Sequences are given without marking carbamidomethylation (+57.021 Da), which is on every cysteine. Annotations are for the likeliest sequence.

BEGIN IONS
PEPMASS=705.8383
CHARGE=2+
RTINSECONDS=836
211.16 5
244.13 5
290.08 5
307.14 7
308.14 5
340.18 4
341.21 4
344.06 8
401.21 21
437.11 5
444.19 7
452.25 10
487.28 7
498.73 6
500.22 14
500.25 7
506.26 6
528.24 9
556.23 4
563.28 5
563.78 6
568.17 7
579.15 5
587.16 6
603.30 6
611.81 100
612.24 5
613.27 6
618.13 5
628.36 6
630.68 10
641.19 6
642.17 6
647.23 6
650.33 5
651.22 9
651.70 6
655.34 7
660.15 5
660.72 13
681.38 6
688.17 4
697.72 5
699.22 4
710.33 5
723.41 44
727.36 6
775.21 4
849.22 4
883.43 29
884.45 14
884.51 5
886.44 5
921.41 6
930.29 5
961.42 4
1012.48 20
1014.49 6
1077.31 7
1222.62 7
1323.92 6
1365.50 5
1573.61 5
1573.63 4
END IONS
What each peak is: internal EC = 290.08, y3+ = 401.21, b5+ = 528.24, y9++ = 563.28, y9++ 13C = 563.78, y10-NH3++ = 603.30, y10++ = 611.81, y6+ = 723.41, y7+ = 883.43, y8+ = 1012.48, y10+ = 1222.62
Ranked matches: {"GMPLECPPKPER": "99%"}
Modifications: only the fixed ones
Formula: C60H99N17O18S2
Monoisotopic mass: 1409.6795 Da
Precursor mass error: -12.4 ppm
Explained intensity: 43%
Neutral mass: 1409.662 Da

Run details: Proteins were proteolysed with trypsin. Run on timsTOF Pro.